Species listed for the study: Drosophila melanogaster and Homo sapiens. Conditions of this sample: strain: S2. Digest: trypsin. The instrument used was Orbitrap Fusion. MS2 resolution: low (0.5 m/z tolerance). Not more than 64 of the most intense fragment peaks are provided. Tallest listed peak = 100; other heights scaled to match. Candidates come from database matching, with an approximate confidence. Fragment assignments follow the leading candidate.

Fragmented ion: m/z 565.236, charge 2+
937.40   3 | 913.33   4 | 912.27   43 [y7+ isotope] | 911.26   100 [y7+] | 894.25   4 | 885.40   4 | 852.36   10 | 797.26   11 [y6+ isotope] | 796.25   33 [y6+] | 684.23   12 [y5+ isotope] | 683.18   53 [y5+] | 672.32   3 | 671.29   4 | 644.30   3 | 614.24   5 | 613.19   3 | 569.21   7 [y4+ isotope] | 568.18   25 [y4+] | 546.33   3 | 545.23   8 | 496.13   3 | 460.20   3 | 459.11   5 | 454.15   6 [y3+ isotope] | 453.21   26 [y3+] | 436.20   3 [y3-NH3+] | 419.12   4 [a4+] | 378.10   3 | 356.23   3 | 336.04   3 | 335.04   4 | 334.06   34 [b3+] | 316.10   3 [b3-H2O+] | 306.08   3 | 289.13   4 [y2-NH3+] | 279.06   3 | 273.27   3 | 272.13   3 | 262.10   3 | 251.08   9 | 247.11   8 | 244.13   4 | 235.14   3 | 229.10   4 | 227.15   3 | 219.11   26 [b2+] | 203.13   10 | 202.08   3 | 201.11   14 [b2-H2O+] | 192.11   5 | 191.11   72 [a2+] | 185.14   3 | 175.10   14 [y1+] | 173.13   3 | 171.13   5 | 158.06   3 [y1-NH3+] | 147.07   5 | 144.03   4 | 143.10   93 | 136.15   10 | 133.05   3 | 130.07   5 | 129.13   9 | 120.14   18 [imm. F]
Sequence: SMDIDDFMR 99%
Formula: C46H72N12O17S2; Matched intensity: 65%; Cleavages seen: 6 of 8; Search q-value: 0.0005; From protein: Probable dimethyladenosine transferase (CG11837, Q9VAQ5); Taxon: Drosophila melanogaster